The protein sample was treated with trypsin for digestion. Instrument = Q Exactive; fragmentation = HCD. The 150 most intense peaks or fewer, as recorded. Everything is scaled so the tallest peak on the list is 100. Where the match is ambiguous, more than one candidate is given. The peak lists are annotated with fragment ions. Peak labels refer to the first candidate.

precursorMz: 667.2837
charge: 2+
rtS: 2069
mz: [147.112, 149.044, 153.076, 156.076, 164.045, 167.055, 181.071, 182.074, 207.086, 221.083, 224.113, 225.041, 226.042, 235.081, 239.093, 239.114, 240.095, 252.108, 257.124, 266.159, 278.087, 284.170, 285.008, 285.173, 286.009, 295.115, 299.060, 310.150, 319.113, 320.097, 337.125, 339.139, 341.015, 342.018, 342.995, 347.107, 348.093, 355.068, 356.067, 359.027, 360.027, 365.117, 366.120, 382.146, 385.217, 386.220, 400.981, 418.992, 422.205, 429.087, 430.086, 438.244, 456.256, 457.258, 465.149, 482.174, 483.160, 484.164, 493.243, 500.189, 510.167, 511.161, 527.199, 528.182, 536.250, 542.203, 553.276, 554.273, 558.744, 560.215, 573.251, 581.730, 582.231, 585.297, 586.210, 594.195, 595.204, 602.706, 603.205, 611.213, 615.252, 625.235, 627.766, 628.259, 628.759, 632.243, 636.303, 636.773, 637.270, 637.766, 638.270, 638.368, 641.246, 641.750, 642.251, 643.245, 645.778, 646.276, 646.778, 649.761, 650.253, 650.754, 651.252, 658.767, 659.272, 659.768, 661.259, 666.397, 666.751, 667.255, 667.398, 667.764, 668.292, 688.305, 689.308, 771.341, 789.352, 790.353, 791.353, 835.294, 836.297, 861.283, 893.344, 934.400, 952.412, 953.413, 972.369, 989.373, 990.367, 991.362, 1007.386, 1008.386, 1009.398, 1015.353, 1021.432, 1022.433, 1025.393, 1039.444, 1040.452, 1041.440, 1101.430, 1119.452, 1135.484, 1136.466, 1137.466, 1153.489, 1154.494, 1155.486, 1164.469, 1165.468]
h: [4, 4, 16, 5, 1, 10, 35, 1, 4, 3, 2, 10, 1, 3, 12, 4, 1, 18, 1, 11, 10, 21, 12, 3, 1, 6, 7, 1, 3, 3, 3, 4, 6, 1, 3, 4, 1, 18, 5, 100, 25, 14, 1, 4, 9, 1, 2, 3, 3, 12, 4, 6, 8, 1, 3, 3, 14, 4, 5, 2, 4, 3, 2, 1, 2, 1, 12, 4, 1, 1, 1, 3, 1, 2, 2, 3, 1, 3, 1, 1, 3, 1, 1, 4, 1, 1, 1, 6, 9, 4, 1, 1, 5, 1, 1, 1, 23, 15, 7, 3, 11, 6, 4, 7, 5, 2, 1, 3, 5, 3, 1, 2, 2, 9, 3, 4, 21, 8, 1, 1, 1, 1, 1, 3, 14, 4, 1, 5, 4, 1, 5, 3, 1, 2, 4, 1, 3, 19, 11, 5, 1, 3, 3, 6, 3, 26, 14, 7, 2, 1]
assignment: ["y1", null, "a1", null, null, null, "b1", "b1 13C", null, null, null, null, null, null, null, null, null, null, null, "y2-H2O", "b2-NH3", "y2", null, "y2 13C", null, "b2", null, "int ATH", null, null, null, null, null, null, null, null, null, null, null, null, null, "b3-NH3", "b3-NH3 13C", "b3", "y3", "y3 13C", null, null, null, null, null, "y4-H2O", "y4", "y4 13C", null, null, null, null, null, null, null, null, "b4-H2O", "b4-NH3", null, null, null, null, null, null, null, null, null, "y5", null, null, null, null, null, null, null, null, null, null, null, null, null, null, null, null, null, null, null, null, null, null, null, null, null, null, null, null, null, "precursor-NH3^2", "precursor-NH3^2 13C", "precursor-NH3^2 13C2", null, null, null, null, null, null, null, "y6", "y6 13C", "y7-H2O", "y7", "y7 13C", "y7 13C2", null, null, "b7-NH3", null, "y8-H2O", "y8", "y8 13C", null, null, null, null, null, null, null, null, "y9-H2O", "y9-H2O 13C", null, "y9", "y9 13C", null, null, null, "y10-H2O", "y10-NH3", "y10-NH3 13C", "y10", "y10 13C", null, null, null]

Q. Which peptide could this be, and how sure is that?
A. (carb)-HNSYTCEATHK, very likely, 90%

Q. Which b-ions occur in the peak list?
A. b1, b2 and b3.

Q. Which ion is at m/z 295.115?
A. The ion observed at m/z 295.115 is b2. It represents the first 2 residues (HN), charge 1+.

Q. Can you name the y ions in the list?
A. y1, y2, y3, y4, y5, y6, y7, y8, y9 and y10.

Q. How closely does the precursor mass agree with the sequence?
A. The calculated m/z equals 667.2831; accordingly, the error equals +0.9 ppm.